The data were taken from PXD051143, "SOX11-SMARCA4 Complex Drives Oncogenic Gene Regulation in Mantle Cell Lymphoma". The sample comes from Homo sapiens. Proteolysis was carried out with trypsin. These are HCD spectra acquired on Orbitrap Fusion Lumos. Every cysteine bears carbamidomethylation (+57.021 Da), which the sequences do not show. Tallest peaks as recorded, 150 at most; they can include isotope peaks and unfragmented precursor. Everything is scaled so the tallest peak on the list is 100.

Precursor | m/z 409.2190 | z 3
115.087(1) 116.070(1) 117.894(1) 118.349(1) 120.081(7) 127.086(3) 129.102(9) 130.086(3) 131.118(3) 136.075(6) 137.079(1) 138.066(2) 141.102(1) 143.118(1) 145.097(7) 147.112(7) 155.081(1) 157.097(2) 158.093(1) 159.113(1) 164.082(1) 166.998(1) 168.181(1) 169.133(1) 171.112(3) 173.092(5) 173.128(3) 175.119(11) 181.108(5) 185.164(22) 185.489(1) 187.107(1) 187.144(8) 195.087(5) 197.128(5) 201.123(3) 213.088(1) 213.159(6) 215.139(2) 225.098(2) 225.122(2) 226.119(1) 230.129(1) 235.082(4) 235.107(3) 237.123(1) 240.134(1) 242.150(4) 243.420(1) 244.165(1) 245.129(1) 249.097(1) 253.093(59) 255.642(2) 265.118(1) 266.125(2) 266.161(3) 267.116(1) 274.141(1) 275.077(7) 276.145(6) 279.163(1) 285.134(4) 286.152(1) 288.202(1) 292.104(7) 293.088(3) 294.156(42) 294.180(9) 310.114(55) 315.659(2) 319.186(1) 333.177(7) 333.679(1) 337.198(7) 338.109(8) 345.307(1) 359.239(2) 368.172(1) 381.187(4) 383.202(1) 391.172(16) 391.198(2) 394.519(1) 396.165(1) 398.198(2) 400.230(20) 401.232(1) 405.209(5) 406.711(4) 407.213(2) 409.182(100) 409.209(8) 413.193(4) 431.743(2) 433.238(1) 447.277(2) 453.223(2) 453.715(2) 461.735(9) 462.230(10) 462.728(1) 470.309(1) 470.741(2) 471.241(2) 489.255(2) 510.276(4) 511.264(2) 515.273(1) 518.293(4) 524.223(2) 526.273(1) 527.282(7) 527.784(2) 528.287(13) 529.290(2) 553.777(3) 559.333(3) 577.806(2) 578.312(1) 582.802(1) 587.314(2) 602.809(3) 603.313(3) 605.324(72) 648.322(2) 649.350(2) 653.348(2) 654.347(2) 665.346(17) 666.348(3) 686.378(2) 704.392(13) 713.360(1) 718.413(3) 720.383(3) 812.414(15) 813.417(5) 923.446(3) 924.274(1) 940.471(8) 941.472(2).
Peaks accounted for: 175.119 (y1 +R) | 400.230 (y3 +PQ) | 528.287 (y4 +Q) | 665.346 (y5 +H) | 333.177 (y5++) | 812.414 (y6 +F) | 406.711 (y6++) | 940.471 (y7 +Q) | 470.741 (y7++) | 527.282 (y8++ +I) | 577.806 (y9++ +T) | 173.092 (b2 +AT) | 526.273 (b9++) | 158.093 (y1-NH3) | 286.152 (y2-NH3) | 383.202 (y3-NH3) | 510.276 (y4-H2O) | 511.264 (y4-NH3) | 648.322 (y5-NH3) | 398.198 (y6-NH3++) | 923.446 (y7-NH3) | 462.230 (y7-NH3++) | 155.081 (b2-H2O) | 145.097 (a2) | 413.193 (internal-QFH) | 120.081 (Imm-F) | 333.679 (y5++ iso1) | 401.232 (y3 iso1) | 407.213 (y6++ iso1) | 462.728 (y7-NH3++ iso1) | 471.241 (y7++ iso1) | 527.784 (y8++ iso1) | 529.290 (y4 iso1) | 578.312 (y9++ iso1) | 666.348 (y5 iso1) | 813.417 (y6 iso1) | 941.472 (y7 iso1)
Possible peptides: {"ATIQFHQPQR": 0.99}
Theoretical neutral mass: 1224.6364 Da
Error: -1.0 ppm
Intensity explained: 22%
Protein: Ribosomal oxygenase 2 (RIOX2, Q8IUF8)
Protein positions: 133-142
Protein's organism: Homo sapiens
Neutral mass: 1224.635 Da
Order not shown by the fragments: P8-Q9